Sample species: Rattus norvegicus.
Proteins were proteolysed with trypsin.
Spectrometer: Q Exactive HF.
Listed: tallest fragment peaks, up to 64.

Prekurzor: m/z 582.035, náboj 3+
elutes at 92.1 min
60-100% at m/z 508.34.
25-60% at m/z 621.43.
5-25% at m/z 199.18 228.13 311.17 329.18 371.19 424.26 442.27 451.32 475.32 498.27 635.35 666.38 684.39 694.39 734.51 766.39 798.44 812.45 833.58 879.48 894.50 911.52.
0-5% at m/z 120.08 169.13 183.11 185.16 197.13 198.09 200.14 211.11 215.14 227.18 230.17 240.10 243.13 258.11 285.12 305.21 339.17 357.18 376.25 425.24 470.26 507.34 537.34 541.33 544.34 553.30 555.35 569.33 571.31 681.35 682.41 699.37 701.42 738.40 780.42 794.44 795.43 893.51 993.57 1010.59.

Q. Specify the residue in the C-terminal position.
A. K, lysine.

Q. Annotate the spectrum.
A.
  197.13 internal-TI-H2O
  199.18 internal-IL-CO
  200.14 a(2)
  211.11 b(2)-NH3
  215.14 internal-TI
  227.18 internal-IL
  228.13 b(2)
  240.10 internal-EQ-H2O
  243.13 internal-LE
  258.11 internal-EQ
  305.21 tag ion
  311.17 b(3)-H2O
  329.18 b(3)
  339.17 internal-EQV-H2O
  357.18 internal-EQV
  371.19 internal-LEQ
  424.26 b(4)-H2O
  425.24 b(4)-NH3
  442.27 b(4)
  451.32 y(1)
  470.26 internal-LEQV
  508.34 y(2)
  537.34 b(5)-H2O
  544.34 y(12)^3
  555.35 b(5)
  621.43 y(3)
  666.38 b(6)-H2O
  684.39 b(6)
  734.51 y(4)
  794.44 b(7)-H2O
  795.43 b(7)-NH3
  812.45 b(7)
  833.58 y(5)
  893.51 b(8)-H2O
  894.50 b(8)-NH3
  911.52 b(8)
  993.57 b(9)-NH3
  1010.59 b(9)

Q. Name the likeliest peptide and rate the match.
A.
#1 INTILEQVVILGK[+304.2071] (99%)